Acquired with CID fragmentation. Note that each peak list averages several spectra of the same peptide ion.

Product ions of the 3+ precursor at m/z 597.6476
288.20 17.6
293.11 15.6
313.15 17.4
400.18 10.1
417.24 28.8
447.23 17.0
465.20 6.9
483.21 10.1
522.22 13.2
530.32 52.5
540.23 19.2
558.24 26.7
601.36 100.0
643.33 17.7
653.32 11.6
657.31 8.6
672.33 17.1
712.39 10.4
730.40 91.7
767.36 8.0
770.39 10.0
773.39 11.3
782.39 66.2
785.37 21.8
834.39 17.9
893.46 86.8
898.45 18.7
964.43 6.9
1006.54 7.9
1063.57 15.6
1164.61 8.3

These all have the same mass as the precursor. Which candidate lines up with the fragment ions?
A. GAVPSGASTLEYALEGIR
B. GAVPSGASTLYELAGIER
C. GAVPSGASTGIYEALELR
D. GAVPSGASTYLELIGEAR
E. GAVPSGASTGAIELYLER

It's C: GAVPSGASTGIYEALELR. Matches among the b and y ions: 4 for A, 4 for B, 13 for C, 3 for D and 6 for E.

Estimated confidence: almost certain, 99%
Fragment annotation:
- y2, 288.20
- int YE, 293.11
- int PSGA, 313.15
- int PSGAS, 400.18
- y3, 417.24
- y7++, 447.23
- y4, 530.32
- y5, 601.36
- y6-H2O, 712.39
- y6, 730.40
- b10-H2O, 767.36
- y15-H2O++, 773.39
- y15++, 782.39
- b10, 785.37
- y7, 893.46
- b11, 898.45
- y8, 1006.54
- y9, 1063.57
- y10, 1164.61